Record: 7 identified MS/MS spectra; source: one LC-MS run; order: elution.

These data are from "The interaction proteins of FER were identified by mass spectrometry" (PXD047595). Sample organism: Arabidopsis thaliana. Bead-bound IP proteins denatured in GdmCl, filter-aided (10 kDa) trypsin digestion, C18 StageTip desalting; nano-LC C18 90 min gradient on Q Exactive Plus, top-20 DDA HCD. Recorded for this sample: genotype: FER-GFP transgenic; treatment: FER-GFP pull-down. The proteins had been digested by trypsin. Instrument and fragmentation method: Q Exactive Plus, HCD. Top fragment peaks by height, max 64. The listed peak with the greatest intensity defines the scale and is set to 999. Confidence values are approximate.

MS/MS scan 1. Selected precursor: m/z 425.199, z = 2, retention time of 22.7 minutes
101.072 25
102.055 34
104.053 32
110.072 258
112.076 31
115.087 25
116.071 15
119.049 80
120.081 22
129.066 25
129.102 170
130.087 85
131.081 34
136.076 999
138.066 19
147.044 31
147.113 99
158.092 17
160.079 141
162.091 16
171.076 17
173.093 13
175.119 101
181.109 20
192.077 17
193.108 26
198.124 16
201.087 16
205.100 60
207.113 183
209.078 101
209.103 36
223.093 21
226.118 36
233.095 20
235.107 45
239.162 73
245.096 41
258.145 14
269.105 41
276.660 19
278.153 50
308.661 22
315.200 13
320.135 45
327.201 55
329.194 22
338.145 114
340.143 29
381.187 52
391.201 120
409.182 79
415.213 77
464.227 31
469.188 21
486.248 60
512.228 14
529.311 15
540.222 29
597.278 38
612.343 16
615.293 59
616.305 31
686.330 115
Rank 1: YAEAHMK
Certainty: 99%
Other contenders: none found
Mods: none
Bonds covered: 6 of 6
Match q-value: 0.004
Measured neutral mass: 848.383 Da
Peptide ends: one end was not made by the enzyme
Order not shown by the fragments: none
What each peak is:
101.072 25 n/a
102.055 34 imm E
104.053 32 imm M
110.072 258 imm H
112.076 31 n/a
115.087 25 n/a
116.071 15 n/a
119.049 80 n/a
120.081 22 n/a
129.066 25 n/a
129.102 170 y1-H2O
130.087 85 y1-NH3
131.081 34 n/a
136.076 999 imm Y
138.066 19 n/a
147.044 31 n/a
147.113 99 y1
158.092 17 n/a
160.079 141 n/a
162.091 16 n/a
171.076 17 n/a
173.093 13 int(AE-CO)
175.119 101 n/a
181.109 20 int(AH-CO)
192.077 17 n/a
193.108 26 n/a
198.124 16 n/a
201.087 16 int(AE)
205.100 60 n/a
207.113 183 a2
209.078 101 n/a
209.103 36 int(AH)
223.093 21 n/a
226.118 36 n/a
233.095 20 n/a
235.107 45 b2
239.162 73 n/a
245.096 41 n/a
258.145 14 n/a
269.105 41 int(HM)
276.660 19 n/a
278.153 50 y2
308.661 22 n/a
315.200 13 n/a
320.135 45 int(EAH-H2O)
327.201 55 n/a
329.194 22 n/a
338.145 114 int(EAH)
340.143 29 int(AHM)
381.187 52 n/a
391.201 120 n/a
409.182 79 int(AEAH)
415.213 77 y3
464.227 31 n/a
469.188 21 int(EAHM)
486.248 60 y4
512.228 14 n/a
529.311 15 n/a
540.222 29 n/a
597.278 38 y5-H2O
612.343 16 n/a
615.293 59 y5
616.305 31 n/a
686.330 115 y6

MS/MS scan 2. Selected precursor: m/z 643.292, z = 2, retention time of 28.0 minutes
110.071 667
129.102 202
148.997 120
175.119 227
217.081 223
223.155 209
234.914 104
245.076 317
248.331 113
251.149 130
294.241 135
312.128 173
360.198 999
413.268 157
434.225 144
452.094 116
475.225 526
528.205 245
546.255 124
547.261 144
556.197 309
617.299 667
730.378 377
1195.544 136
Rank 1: DESSHIAAN[Deamidated]GQR
Certainty: 99%
Other contenders: none found
Mods: deamidation on N9
Bonds covered: 8 of 11
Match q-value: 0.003
Measured neutral mass: 1284.569 Da
Order not shown by the fragments: D1-E2, G10-Q11
What each peak is:
110.071 667 imm H
129.102 202 n/a
148.997 120 n/a
175.119 227 y1
217.081 223 a2
223.155 209 int(HI-CO)
234.914 104 n/a
245.076 317 b2
248.331 113 n/a
251.149 130 int(HI)
294.241 135 n/a
312.128 173 int(SSH)
360.198 999 y3
413.268 157 n/a
434.225 144 y8^2
452.094 116 n/a
475.225 526 y4
528.205 245 a5
546.255 124 y5
547.261 144 n/a
556.197 309 b5
617.299 667 y6
730.378 377 y7
1195.544 136 n/a

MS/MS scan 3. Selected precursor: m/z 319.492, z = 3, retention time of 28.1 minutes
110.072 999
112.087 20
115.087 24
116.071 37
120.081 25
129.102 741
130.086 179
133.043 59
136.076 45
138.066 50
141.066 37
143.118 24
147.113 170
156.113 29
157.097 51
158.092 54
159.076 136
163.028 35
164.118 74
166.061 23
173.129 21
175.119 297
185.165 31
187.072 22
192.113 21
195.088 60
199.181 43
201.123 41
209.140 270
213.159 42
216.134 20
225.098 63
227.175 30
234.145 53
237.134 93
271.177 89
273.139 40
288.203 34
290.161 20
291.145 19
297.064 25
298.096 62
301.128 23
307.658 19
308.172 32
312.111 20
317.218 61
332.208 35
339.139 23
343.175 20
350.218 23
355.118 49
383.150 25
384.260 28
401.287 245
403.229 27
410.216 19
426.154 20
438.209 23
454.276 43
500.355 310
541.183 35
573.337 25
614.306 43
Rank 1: GVDAC[Carbamidomethyl]HGIK
Certainty: 90%
Other contenders: none found
Mods: carbamidomethylation on C5
Bonds covered: 6 of 8
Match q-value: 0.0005
Measured neutral mass: 955.454 Da
Peptide ends: one end was not made by the enzyme
Order not shown by the fragments: G1-V2, G7-I8
What each peak is:
110.072 999 imm H
112.087 20 n/a
115.087 24 n/a
116.071 37 n/a
120.081 25 n/a
129.102 741 a2
130.086 179 y1-NH3
133.043 59 imm C(cam)
136.076 45 n/a
138.066 50 n/a
141.066 37 n/a
143.118 24 n/a
147.113 170 y1
156.113 29 n/a
157.097 51 b2
158.092 54 n/a
159.076 136 int(DA-CO)
163.028 35 n/a
164.118 74 n/a
166.061 23 n/a
173.129 21 n/a
175.119 297 n/a
185.165 31 n/a
187.072 22 int(DA)
192.113 21 n/a
195.088 60 int(HG)
199.181 43 n/a
201.123 41 n/a
209.140 270 n/a
213.159 42 n/a
216.134 20 n/a
225.098 63 n/a
227.175 30 n/a
234.145 53 n/a
237.134 93 n/a
271.177 89 n/a
273.139 40 n/a
288.203 34 n/a
290.161 20 n/a
291.145 19 n/a
297.064 25 n/a
298.096 62 int(C[Carbamidomethyl]H)
301.128 23 n/a
307.658 19 y5^2
308.172 32 int(HGI)
312.111 20 n/a
317.218 61 y3
332.208 35 n/a
339.139 23 n/a
343.175 20 y6^2
350.218 23 n/a
355.118 49 int(C[Carbamidomethyl]HG)
383.150 25 n/a
384.260 28 n/a
401.287 245 n/a
403.229 27 n/a
410.216 19 n/a
426.154 20 int(AC[Carbamidomethyl]HG)
438.209 23 n/a
454.276 43 y4
500.355 310 n/a
541.183 35 n/a
573.337 25 n/a
614.306 43 y5

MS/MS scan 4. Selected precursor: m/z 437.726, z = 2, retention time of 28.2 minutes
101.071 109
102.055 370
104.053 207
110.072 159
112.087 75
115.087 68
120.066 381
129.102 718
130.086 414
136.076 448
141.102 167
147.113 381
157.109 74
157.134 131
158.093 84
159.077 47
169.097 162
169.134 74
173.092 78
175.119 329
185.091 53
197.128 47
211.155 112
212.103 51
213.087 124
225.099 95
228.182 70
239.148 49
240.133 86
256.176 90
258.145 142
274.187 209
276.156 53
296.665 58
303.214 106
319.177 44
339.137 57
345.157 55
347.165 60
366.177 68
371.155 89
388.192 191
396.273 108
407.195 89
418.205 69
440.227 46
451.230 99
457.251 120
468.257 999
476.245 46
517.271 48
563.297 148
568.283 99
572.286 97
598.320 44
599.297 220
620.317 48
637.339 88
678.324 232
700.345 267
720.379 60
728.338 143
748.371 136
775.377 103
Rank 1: RVPDMEK
Certainty: 90%
Other contenders: none found
Mods: none
Bonds covered: 4 of 6
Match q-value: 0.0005
Measured neutral mass: 873.437 Da
Peptide ends: one end was not made by the enzyme
Order not shown by the fragments: R1-V2, P3-D4
What each peak is:
101.071 109 n/a
102.055 370 imm E
104.053 207 imm M
110.072 159 n/a
112.087 75 imm R-NH3
115.087 68 n/a
120.066 381 n/a
129.102 718 y1-H2O
130.086 414 y1-NH3
136.076 448 n/a
141.102 167 n/a
147.113 381 y1
157.109 74 n/a
157.134 131 n/a
158.093 84 n/a
159.077 47 n/a
169.097 162 n/a
169.134 74 n/a
173.092 78 n/a
175.119 329 n/a
185.091 53 n/a
197.128 47 n/a
211.155 112 n/a
212.103 51 n/a
213.087 124 n/a
225.099 95 n/a
228.182 70 a2
239.148 49 b2-NH3
240.133 86 n/a
256.176 90 b2
258.145 142 y2-H2O
274.187 209 n/a
276.156 53 y2
296.665 58 n/a
303.214 106 n/a
319.177 44 n/a
339.137 57 n/a
345.157 55 n/a
347.165 60 n/a
366.177 68 n/a
371.155 89 n/a
388.192 191 n/a
396.273 108 n/a
407.195 89 y3
418.205 69 n/a
440.227 46 n/a
451.230 99 b4-NH3
457.251 120 n/a
468.257 999 b4
476.245 46 n/a
517.271 48 n/a
563.297 148 n/a
568.283 99 n/a
572.286 97 n/a
598.320 44 n/a
599.297 220 b5
620.317 48 n/a
637.339 88 n/a
678.324 232 n/a
700.345 267 a6
720.379 60 n/a
728.338 143 b6
748.371 136 n/a
775.377 103 n/a

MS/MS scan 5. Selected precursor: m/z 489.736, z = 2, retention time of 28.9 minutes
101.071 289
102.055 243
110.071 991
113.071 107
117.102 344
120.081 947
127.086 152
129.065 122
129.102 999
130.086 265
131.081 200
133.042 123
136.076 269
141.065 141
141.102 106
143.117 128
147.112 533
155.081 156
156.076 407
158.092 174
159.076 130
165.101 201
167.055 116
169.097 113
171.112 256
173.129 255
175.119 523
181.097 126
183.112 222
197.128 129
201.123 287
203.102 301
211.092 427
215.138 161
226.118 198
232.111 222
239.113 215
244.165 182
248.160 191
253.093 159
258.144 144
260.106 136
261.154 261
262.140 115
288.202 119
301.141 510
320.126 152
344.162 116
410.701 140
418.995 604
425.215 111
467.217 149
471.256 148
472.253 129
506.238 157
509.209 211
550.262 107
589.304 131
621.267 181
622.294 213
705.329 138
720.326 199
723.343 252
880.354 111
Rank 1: TGPTLDHTH
Certainty: 85%
Other contenders: none found
Mods: none
Bonds covered: 5 of 8
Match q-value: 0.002
Measured neutral mass: 977.457 Da
Peptide ends: one end was not made by the enzyme
Order not shown by the fragments: T1-G2, D6-T8
What each peak is:
101.071 289 n/a
102.055 243 n/a
110.071 991 imm H
113.071 107 n/a
117.102 344 n/a
120.081 947 n/a
127.086 152 n/a
129.065 122 n/a
129.102 999 n/a
130.086 265 n/a
131.081 200 a2
133.042 123 n/a
136.076 269 n/a
141.065 141 b2-H2O
141.102 106 n/a
143.117 128 n/a
147.112 533 n/a
155.081 156 n/a
156.076 407 y1
158.092 174 n/a
159.076 130 b2
165.101 201 n/a
167.055 116 n/a
169.097 113 n/a
171.112 256 n/a
173.129 255 n/a
175.119 523 n/a
181.097 126 n/a
183.112 222 n/a
197.128 129 n/a
201.123 287 n/a
203.102 301 n/a
211.092 427 n/a
215.138 161 n/a
226.118 198 n/a
232.111 222 n/a
239.113 215 y2-H2O
244.165 182 n/a
248.160 191 n/a
253.093 159 n/a
258.144 144 n/a
260.106 136 n/a
261.154 261 n/a
262.140 115 n/a
288.202 119 n/a
301.141 510 n/a
320.126 152 n/a
344.162 116 n/a
410.701 140 y7^2
418.995 604 n/a
425.215 111 n/a
467.217 149 n/a
471.256 148 n/a
472.253 129 n/a
506.238 157 n/a
509.209 211 y4
550.262 107 n/a
589.304 131 n/a
621.267 181 n/a
622.294 213 y5
705.329 138 y6-H2O
720.326 199 n/a
723.343 252 y6
880.354 111 n/a

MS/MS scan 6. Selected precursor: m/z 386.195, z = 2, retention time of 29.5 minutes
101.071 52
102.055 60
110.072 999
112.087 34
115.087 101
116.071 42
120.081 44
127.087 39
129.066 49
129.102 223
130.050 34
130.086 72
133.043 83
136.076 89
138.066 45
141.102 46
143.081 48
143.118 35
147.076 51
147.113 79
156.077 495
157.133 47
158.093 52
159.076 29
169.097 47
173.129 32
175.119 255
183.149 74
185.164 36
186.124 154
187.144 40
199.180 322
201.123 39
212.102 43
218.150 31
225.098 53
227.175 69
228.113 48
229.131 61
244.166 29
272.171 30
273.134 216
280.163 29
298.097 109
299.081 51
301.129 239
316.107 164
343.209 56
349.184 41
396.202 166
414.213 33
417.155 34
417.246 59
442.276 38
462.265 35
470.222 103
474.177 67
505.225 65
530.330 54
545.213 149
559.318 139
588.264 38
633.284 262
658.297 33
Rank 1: ILAGTC[Carbamidomethyl]H
Certainty: 99%
Other contenders: none found
Mods: carbamidomethylation on C6
Bonds covered: 6 of 6
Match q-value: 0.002
Measured neutral mass: 770.375 Da
Peptide ends: one end was not made by the enzyme
Order not shown by the fragments: none
What each peak is:
101.071 52 n/a
102.055 60 n/a
110.072 999 imm H
112.087 34 n/a
115.087 101 n/a
116.071 42 n/a
120.081 44 n/a
127.087 39 n/a
129.066 49 n/a
129.102 223 n/a
130.050 34 n/a
130.086 72 n/a
133.043 83 imm C(cam)
136.076 89 n/a
138.066 45 y1-H2O
141.102 46 n/a
143.081 48 n/a
143.118 35 n/a
147.076 51 n/a
147.113 79 n/a
156.077 495 y1
157.133 47 n/a
158.093 52 n/a
159.076 29 n/a
169.097 47 n/a
173.129 32 n/a
175.119 255 n/a
183.149 74 n/a
185.164 36 n/a
186.124 154 n/a
187.144 40 n/a
199.180 322 a2
201.123 39 n/a
212.102 43 n/a
218.150 31 n/a
225.098 53 n/a
227.175 69 b2
228.113 48 n/a
229.131 61 n/a
244.166 29 n/a
272.171 30 n/a
273.134 216 n/a
280.163 29 n/a
298.097 109 y2-H2O
299.081 51 n/a
301.129 239 n/a
316.107 164 y2
343.209 56 n/a
349.184 41 n/a
396.202 166 n/a
414.213 33 n/a
417.155 34 y3
417.246 59 n/a
442.276 38 n/a
462.265 35 n/a
470.222 103 n/a
474.177 67 y4
505.225 65 n/a
530.330 54 n/a
545.213 149 y5
559.318 139 n/a
588.264 38 n/a
633.284 262 n/a
658.297 33 y6

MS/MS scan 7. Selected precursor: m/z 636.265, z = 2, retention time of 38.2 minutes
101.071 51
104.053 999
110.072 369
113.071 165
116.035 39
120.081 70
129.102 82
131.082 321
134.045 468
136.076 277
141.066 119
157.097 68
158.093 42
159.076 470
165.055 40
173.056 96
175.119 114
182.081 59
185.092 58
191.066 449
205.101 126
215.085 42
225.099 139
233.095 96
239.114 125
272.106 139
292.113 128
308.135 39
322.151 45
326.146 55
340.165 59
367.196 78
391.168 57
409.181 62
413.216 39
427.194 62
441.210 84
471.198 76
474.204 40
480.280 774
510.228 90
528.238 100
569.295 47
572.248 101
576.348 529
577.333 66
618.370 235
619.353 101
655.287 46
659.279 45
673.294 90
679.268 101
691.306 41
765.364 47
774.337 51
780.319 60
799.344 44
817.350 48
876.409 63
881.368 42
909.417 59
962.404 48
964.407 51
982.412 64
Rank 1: GTMTTTHSYTGD
Certainty: 99%
Other contenders: none found
Mods: none
Bonds covered: 9 of 11
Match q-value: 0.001
Measured neutral mass: 1270.515 Da
Peptide ends: one end was not made by the enzyme
Order not shown by the fragments: G1-T2, H7-S8
What each peak is:
101.071 51 n/a
104.053 999 imm M
110.072 369 imm H
113.071 165 n/a
116.035 39 y1-H2O
120.081 70 n/a
129.102 82 n/a
131.082 321 a2
134.045 468 y1
136.076 277 imm Y
141.066 119 b2-H2O
157.097 68 n/a
158.093 42 n/a
159.076 470 b2
165.055 40 n/a
173.056 96 y2-H2O
175.119 114 n/a
182.081 59 n/a
185.092 58 n/a
191.066 449 y2
205.101 126 int(TM-CO)
215.085 42 int(TM-H2O)
225.099 139 int(HS)
233.095 96 int(TM)
239.114 125 int(TH)
272.106 139 b3-H2O
292.113 128 y3
308.135 39 int(THS-H2O)
322.151 45 n/a
326.146 55 int(THS)
340.165 59 n/a
367.196 78 n/a
391.168 57 b4
409.181 62 b8^2
413.216 39 n/a
427.194 62 int(TTHS)
441.210 84 int(TTTH)
471.198 76 n/a
474.204 40 b5-H2O
480.280 774 n/a
510.228 90 n/a
528.238 100 n/a
569.295 47 n/a
572.248 101 n/a
576.348 529 n/a
577.333 66 n/a
618.370 235 n/a
619.353 101 n/a
655.287 46 n/a
659.279 45 n/a
673.294 90 n/a
679.268 101 y6
691.306 41 n/a
765.364 47 n/a
774.337 51 n/a
780.319 60 y7
799.344 44 b8-H2O
817.350 48 b8
876.409 63 n/a
881.368 42 y8
909.417 59 n/a
962.404 48 b9-H2O
964.407 51 y9-H2O
982.412 64 y9